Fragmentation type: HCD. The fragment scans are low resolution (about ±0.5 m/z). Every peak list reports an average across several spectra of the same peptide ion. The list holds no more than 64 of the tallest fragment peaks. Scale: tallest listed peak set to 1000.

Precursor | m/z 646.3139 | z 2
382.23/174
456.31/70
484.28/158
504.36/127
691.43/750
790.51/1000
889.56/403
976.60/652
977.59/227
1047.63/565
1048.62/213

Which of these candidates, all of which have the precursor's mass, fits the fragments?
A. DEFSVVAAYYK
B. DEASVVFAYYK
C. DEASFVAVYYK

The answer is DEASVVFAYYK, option B. The counts of b and y ions that match are 1 for A, 5 for B and 3 for C.

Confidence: secure
Fragment assignments: y5 (691.43); y6 (790.51); y7 (889.56); y8 (976.60); y9 (1047.63); y3-NH3 (456.31); b5-H2O (484.28); y8 isotope (977.59); y9 isotope (1048.62)